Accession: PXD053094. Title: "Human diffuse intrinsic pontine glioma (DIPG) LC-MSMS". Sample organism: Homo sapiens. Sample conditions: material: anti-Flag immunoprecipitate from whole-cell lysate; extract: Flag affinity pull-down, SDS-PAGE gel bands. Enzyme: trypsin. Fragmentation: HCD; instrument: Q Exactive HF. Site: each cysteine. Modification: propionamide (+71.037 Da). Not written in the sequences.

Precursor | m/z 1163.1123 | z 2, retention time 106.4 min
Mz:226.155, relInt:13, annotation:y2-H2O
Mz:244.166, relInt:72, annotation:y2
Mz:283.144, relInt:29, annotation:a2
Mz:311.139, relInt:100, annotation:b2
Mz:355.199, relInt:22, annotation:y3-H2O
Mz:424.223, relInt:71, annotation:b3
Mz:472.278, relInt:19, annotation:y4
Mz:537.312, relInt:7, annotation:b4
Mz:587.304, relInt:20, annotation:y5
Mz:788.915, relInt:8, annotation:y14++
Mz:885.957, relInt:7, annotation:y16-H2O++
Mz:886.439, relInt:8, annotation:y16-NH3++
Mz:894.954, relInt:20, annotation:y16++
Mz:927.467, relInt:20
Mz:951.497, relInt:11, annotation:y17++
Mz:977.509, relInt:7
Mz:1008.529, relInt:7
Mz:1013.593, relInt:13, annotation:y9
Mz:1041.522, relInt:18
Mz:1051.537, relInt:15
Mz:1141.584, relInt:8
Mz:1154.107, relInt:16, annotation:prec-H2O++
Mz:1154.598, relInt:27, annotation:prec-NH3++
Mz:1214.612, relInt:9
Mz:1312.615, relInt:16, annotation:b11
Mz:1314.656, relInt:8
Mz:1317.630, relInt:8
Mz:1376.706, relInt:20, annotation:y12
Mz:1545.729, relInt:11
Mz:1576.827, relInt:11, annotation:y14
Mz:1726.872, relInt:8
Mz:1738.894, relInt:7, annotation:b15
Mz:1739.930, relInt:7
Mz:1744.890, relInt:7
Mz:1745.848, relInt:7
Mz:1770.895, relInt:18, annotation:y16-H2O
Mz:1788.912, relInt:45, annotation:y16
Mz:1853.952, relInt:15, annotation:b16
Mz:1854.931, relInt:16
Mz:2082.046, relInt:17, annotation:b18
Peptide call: YFILPDSLPLDTLLVDVEPK + a potassium ion in place of a proton (+37.956 Da) (site open)
Est. probability: 0.40
Other contenders: something else (prob. 0.60)
Precursor neutral mass: 2324.210 Da